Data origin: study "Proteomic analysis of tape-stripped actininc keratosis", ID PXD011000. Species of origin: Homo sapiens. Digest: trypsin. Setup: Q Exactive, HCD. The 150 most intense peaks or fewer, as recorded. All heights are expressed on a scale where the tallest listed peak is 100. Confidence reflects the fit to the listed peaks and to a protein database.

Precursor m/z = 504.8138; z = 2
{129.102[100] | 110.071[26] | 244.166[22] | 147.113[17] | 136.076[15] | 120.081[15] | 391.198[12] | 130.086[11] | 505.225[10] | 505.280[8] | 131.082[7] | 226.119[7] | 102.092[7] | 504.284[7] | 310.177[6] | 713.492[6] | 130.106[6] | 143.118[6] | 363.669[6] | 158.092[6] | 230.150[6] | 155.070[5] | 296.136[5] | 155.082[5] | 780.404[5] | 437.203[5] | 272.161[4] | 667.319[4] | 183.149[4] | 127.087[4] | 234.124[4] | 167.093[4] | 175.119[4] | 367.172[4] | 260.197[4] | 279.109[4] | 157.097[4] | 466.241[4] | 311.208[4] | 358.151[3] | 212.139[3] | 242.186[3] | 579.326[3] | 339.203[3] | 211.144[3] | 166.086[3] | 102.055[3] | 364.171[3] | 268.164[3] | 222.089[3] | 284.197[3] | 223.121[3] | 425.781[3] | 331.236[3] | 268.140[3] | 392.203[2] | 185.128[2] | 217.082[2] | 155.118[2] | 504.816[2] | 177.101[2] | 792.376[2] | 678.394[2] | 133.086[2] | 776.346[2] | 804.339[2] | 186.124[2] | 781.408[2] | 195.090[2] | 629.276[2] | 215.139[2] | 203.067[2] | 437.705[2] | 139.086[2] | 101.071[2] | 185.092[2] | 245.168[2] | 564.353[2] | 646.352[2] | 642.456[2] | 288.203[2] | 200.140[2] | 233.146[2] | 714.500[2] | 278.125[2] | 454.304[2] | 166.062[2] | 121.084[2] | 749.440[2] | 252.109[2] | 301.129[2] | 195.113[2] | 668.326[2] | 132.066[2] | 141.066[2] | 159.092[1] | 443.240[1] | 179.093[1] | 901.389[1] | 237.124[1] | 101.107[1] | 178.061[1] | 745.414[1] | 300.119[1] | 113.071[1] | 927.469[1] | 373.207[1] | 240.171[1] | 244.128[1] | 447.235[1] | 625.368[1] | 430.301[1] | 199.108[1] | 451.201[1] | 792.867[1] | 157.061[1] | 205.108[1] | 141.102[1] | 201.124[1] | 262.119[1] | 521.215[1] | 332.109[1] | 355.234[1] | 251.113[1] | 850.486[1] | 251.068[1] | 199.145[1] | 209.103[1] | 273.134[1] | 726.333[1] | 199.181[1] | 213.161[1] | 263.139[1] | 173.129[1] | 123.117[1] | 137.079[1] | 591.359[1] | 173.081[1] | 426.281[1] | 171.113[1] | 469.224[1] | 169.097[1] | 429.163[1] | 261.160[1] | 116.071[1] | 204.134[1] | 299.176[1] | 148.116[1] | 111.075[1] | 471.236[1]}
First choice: (cam)-THAVLVALK (more likely than not)
Precursor neutral mass: 1007.613 Da
Annotation:
* 101.107 = immonium K
* 110.071 = immonium H
* 111.075 = immonium H M+1
* 129.102 = y1-H2O
* 130.086 = y1-NH3
* 130.106 = y1-H2O M+1
* 131.082 = a1
* 147.113 = y1
* 148.116 = y1 M+1
* 242.186 = y2-H2O
* 260.197 = y2
* 268.140 = a2
* 278.125 = b2-H2O
* 284.197 = int(AVL)
* 296.136 = b2
* 331.236 = y3
* 367.172 = b3
* 425.781 = y8^2+
* 426.281 = y8^2+ M+1
* 430.301 = y4
* 466.241 = b4
* 504.816 = precursor^2+
* 579.326 = b5
* 642.456 = y6
* 678.394 = b6
* 713.492 = y7
* 714.500 = y7 M+1